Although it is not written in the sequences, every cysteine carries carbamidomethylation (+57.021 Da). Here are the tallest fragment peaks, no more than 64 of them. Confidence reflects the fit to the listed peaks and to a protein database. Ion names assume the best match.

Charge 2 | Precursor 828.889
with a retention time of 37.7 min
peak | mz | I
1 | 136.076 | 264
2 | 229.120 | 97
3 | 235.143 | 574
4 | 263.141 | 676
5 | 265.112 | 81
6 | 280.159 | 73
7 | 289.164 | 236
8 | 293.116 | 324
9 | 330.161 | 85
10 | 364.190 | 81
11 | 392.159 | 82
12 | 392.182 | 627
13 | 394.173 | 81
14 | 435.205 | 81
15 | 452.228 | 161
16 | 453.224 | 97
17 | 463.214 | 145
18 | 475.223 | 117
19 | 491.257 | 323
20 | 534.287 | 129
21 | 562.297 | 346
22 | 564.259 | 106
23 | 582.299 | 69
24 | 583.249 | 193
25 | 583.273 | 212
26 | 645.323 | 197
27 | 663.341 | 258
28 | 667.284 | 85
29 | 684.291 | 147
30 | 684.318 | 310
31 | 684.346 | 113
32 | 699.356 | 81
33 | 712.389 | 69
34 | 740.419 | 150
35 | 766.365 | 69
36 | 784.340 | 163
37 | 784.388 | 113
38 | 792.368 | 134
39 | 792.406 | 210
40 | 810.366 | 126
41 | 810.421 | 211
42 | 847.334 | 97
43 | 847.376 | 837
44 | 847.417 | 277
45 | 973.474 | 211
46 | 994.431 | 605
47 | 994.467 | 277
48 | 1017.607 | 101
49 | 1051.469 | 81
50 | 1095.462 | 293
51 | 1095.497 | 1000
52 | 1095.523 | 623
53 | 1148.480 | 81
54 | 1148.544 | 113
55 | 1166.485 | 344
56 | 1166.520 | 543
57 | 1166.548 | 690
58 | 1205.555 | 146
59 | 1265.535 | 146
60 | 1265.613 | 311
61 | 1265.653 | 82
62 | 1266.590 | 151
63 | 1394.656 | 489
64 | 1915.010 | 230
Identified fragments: immonium Y = 136.08, internal EV = 229.12, a2 = 235.14, b2 = 263.14, y2 = 289.16, internal YE = 293.12, a3 = 364.19, b3 = 392.18, y3-NH3 = 435.21, y3 = 452.23, b4 = 491.26, b5 = 562.30, y4 = 583.27, b6-H2O = 645.32, b6 = 663.34, y5-NH3 = 667.28, y5 = 684.32, b7-H2O = 792.41, b7 = 810.42, y6 = 847.38, b8 = 973.47, y7 = 994.43, y8 = 1095.50, y9-H2O = 1148.54, y9 = 1166.52, b10 = 1205.56, y10 = 1265.61, y11 = 1394.66
Best hit: VYEVATFYTMYNR [secure]
Modified residues: none | Chemical formula: C77H109N17O22S | Calculated mass: 1655.7654 Da | Backbone bonds with an ion: 10 of 12 | Protein match: NADH dehydrogenase [ubiquinone] flavoprotein 2, mitochondrial (Ndufv2, Q9D6J6) | Protein positions: 111-123 | Organism: Mus musculus | Observed mass: 1655.763 Da

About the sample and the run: The material is from Mus musculus. The study asks whether trimethylamine N-oxide (TMAO), elevated when brown adipose tissue fails in heart failure, impairs cardiac mitochondria. Cardiac mitochondrial fractions from wild-type mice infused with TMAO or PBS were separated by SDS-PAGE; each lane was cut into 7 gel sections and each section digested and injected in duplicate. Cardiac mitochondrial fractions; SDS-PAGE lanes cut into 7 sections, in-gel trypsin digestion; nano-LC (ChromeXP C18 chip, trap and elute, 40 min gradient) coupled to TripleTOF 5600+ via nano-ESI, duplicate injections. Sample conditions: run type: fraction series; material: cardiac mitochondria; extract: SDS-PAGE in-gel tryptic digest. The peptides result from digestion with trypsin. Tandem mass spectra were obtained on TripleTOF 5600.